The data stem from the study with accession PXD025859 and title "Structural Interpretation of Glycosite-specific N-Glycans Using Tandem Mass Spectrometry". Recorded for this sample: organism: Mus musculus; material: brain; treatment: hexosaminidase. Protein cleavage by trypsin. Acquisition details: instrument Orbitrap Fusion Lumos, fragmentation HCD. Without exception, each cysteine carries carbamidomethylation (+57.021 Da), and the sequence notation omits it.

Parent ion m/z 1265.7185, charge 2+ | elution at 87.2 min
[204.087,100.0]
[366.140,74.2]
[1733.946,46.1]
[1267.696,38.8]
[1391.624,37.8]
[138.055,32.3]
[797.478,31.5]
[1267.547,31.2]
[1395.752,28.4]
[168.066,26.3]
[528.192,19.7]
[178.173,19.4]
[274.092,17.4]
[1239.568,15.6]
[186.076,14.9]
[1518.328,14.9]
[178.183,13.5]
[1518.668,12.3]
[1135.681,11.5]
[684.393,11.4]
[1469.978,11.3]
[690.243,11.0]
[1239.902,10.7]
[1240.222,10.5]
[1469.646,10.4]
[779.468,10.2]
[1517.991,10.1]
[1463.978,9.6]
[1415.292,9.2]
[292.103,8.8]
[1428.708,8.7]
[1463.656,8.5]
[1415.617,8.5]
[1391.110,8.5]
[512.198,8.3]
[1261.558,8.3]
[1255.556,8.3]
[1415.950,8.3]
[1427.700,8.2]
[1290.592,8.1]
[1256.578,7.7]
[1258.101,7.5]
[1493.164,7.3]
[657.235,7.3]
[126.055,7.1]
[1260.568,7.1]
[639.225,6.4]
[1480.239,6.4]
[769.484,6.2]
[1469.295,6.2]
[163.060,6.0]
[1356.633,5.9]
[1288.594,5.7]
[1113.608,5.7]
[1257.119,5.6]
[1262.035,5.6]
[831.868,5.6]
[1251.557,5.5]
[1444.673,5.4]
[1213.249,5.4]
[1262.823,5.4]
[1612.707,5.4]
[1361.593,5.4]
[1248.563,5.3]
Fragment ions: none made
Assignment: no peptide assigned
Precursor neutral mass: 2529.422 Da